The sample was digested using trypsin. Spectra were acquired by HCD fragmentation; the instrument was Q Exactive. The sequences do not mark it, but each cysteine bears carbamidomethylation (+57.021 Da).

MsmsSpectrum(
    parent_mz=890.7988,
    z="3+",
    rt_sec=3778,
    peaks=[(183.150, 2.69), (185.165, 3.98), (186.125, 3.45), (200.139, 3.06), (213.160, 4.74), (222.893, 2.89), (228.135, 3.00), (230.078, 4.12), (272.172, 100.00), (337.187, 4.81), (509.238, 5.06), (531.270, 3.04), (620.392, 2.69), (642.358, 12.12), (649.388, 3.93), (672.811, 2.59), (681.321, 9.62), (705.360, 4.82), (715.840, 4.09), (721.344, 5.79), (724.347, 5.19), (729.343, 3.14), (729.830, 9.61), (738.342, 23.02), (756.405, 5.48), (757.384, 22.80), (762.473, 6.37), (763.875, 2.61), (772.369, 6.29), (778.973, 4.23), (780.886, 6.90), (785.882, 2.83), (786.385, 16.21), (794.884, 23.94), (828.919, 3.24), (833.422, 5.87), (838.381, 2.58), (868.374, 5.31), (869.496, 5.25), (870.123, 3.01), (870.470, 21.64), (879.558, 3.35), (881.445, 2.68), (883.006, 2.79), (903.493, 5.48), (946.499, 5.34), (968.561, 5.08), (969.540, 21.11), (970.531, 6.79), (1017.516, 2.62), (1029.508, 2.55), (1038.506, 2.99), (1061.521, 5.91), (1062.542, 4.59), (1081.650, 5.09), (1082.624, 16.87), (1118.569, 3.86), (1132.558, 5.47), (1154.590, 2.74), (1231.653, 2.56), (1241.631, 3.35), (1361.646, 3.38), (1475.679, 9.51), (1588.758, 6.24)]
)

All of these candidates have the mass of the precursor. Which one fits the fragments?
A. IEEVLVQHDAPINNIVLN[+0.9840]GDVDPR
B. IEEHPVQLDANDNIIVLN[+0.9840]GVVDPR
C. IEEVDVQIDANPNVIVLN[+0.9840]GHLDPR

Answer: B

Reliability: very high
Peaks accounted for: 272.172 is y2+ | 642.358 is y6+ | 757.384 is y7+ | 870.470 is y8+ | 969.540 is y9+ | 1082.624 is y10+ | 509.238 is b4+ | 705.360 is b6+ | 833.422 is b7+ | 946.499 is b8+ | 1061.521 is b9+ | 531.270 is b9++ | 1132.558 is b10+ | 1361.646 is b12+ | 681.321 is b12++ | 1475.679 is b13+ | 738.342 is b13++ | 1588.758 is b14+ | 794.884 is b14++ | 672.811 is b12-NH3++ | 729.343 is b13-H2O++ | 729.830 is b13-NH3++ | 785.882 is b14-H2O++ | 185.165 is int IV-CO | 200.139 is int VQ-CO | 213.160 is int IV | 228.135 is int VQ | 230.078 is int ND